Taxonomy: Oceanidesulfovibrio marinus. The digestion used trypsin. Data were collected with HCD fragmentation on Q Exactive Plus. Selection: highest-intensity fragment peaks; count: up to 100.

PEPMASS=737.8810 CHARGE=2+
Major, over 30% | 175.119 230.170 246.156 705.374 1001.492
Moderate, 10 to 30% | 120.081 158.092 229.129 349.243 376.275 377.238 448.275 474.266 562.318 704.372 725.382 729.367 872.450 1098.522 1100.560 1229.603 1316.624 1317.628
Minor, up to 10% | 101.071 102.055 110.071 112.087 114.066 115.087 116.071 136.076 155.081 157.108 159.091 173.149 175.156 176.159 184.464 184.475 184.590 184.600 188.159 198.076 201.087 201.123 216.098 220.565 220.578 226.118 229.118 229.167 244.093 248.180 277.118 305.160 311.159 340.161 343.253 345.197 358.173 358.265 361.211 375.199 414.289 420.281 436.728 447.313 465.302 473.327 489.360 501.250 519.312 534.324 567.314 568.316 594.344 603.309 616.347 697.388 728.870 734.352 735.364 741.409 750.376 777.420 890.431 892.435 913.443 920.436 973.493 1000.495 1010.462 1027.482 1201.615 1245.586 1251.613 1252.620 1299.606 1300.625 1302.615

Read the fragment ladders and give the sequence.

The uncharged mass of the precursor at m/z 737.8810 (2+) is 1473.747 Da.

y ions: C-terminus first, starting mass water plus a proton (19.018):
y1 175.119: +156.101 = R
y2 246.156: +71.037 = A
y3 375.199: +129.043 = E
y4 474.266: +99.067 = V
y5 603.309: +129.043 = E
y6 750.376: +147.067 = F
y7 913.443: +163.067 = Y
y8 1027.482: +114.039 = N
y9 1098.522: +71.040 = A
From the final y ion to the full peptide (MH+): 376.23 = F with the terminal +229.16

Reading the b ions from the N-terminus, with a proton (1.007) as the start:
b1 377.238: +376.231 = F with the terminal +229.16
b2 448.275: +71.037 = A
b3 562.318: +114.043 = N
b4 725.382: +163.064 = Y
b5 872.450: +147.068 = F
b6 1001.492: +129.042 = E
b7 1100.560: +99.068 = V
b8 1229.603: +129.043 = E
Last b ion to MH+ minus water: 227.14 = a gap that fits A + R, or L/I + N, or Q + V (order open)

Matched peptide: (tmt)-FANYFEVEAR. Calculated mass: 1473.746 Da.

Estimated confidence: 99%
Fragment ions:
  175.119 y1
  246.156 y2
  375.199 y3
  474.266 y4
  603.309 y5
  750.376 y6
  913.443 y7
  1027.482 y8
  1098.522 y9
  377.238 b1
  448.275 b2
  562.318 b3
  725.382 b4
  872.450 b5
  1001.492 b6
  1100.560 b7
  1229.603 b8
  157.108 y1-H2O
  158.092 y1-NH3
  229.129 y2-NH3
  358.173 y3-NH3
  1010.462 y8-NH3
  349.243 a1
  420.281 a2
  534.324 a3
  697.388 a4
  973.493 a6
  1201.615 a8
  728.870 prec-H2O^2
  729.367 prec-NH3^2
  201.087 internal EA
  201.123 internal EV-CO
  229.118 internal EV
  277.118 internal FE
  102.055 imm E
  112.087 imm R-NH3
  120.081 imm F
  136.076 imm Y
  230.170 cleaved tag